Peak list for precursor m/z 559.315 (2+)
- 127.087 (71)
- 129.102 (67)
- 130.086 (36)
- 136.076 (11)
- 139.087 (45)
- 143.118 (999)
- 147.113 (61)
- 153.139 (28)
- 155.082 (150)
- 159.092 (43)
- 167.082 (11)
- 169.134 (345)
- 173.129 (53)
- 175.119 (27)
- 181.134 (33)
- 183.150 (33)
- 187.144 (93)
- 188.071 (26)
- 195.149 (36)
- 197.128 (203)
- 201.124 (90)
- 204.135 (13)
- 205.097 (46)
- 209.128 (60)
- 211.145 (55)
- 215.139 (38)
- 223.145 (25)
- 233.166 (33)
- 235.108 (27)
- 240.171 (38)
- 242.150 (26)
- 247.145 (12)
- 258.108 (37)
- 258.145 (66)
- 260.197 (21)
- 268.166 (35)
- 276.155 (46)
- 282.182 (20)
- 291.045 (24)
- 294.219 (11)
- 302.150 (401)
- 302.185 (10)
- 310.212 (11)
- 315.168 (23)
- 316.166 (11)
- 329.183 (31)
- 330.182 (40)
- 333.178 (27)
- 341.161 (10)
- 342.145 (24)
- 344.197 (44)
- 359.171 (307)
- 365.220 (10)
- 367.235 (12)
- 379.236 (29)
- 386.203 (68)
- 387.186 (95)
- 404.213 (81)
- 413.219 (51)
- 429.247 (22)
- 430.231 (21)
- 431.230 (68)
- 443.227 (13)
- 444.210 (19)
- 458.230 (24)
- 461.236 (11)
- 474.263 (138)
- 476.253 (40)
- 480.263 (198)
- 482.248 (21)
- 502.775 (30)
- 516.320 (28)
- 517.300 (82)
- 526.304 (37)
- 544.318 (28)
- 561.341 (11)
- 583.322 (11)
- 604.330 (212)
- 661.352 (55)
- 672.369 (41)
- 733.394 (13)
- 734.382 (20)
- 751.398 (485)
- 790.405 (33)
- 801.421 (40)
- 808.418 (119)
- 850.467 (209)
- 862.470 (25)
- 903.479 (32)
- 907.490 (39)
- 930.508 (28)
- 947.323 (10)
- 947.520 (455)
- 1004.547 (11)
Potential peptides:
- (+57.02)-LPVFSLQEK: medium
Peak labels:
| m/z | ion |
|---|---|
| 129.102 | y1-18 |
| 130.086 | y1-17 |
| 143.118 | a1 |
| 147.113 | y1 |
| 169.134 | internal PV-28 |
| 173.129 | internal SL-28 |
| 197.128 | internal PV |
| 201.124 | internal SL |
| 235.108 | internal FS |
| 240.171 | a2 |
| 242.150 | internal LQ |
| 247.145 | internal VF |
| 258.108 | internal QE |
| 258.145 | y2-18 |
| 268.166 | b2 |
| 276.155 | y2 |
| 329.183 | internal SLQ |
| 344.197 | internal PVF |
| 367.235 | b3 |
| 386.203 | y3-18 |
| 387.186 | y3-17 |
| 404.213 | y3 |
| 431.230 | internal PVFS |
| 474.263 | y8^2 |
| 476.253 | internal FSLQ |
| 517.300 | y4 |
| 583.322 | b5-18 |
| 604.330 | y5 |
| 672.369 | internal PVFSLQ |
| 733.394 | y6-18 |
| 751.398 | y6 |
| 850.467 | y7 |
| 947.520 | y8 |

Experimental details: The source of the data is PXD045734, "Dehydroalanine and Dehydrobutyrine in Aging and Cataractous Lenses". The sample was obtained from Homo sapiens. The enzyme used for digestion was trypsin. Fragmentation was carried out by HCD, with Q Exactive as the instrument.